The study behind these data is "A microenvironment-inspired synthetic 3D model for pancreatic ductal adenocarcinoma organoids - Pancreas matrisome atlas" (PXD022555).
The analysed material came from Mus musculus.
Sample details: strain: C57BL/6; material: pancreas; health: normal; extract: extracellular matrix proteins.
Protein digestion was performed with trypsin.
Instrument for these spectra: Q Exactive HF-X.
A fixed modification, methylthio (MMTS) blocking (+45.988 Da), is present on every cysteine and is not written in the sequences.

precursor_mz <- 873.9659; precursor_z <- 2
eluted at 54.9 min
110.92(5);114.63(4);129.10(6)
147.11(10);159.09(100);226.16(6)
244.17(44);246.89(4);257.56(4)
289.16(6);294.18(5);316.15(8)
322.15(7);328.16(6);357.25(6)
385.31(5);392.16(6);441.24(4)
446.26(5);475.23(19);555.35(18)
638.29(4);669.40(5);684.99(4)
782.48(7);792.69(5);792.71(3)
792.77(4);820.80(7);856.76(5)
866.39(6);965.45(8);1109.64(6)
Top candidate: [Formyl]-FIWYNNVINPTLPK (0.90)
Modified residues: formylation on the N-terminus
Elemental formula: C85H123N19O21
Calculated monoisotopic mass: 1745.9141 Da
Error: +1.8 ppm
Intensity explained: 77%
Taxon: Mus musculus
Peak labels: 159.09 W immonium | 244.17 y2 | 475.23 b3 | 555.35 y5 | 147.11 y1 | 965.45 b7 | 782.48 y7 | 357.25 y3 | 289.16 b2 | 1109.64 y10 | 226.16 y2-H2O | 129.10 y1-H2O | 328.16 int(NNV) | 866.39 b6 | 392.16 int(YNN) | 669.40 y6 | 638.29 b4